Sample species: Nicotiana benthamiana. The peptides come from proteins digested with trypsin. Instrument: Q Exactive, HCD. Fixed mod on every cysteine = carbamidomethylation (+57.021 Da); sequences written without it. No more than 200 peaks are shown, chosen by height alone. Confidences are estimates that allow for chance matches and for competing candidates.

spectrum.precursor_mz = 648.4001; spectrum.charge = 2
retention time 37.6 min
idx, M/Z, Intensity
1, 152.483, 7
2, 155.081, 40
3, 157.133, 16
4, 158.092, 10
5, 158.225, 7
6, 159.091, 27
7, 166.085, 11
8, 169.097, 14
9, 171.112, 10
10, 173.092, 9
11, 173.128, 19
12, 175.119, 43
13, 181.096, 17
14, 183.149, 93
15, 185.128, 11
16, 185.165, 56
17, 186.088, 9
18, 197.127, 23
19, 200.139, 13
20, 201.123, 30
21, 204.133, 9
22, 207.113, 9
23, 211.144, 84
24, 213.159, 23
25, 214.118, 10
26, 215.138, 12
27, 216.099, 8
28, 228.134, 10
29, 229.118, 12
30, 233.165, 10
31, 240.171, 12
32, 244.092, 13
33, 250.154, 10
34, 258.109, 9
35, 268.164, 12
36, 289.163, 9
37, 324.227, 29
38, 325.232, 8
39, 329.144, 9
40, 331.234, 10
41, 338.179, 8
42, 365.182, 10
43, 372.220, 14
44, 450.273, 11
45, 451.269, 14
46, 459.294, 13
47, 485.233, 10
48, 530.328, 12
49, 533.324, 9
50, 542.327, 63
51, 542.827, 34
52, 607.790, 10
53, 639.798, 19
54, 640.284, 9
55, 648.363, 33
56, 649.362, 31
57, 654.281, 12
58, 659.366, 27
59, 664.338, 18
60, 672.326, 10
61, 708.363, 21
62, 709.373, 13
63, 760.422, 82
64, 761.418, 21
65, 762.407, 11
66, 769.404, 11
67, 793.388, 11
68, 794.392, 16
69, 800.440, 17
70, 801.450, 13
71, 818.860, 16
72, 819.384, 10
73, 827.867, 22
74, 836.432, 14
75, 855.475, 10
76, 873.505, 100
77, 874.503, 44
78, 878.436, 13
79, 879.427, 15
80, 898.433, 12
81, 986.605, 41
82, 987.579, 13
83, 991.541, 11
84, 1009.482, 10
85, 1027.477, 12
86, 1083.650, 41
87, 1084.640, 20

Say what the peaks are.
331.234 [y3] | 459.294 [y5] | 530.328 [y6] | 659.366 [y7] | 760.422 [y8] | 873.505 [y9] | 986.605 [y10] | 1083.650 [y11] | 542.327 [y11++] | 213.159 [b2] | 200.139 [y2-H2O] | 201.123 [y2-NH3] | 533.324 [y11-H2O++] | 185.165 [a2] | 258.109 [int EAG] | 324.227 [int PLL] | 329.144 [int EAGA] | 325.232 [int PLL isotope] | 542.827 [y11++ isotope] | 761.418 [y8 isotope] | 874.503 [y9 isotope]

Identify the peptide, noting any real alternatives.
LVPLLTEAGALAK - 0.99

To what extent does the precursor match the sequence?
Calc. m/z 648.4003, error -0.3 ppm.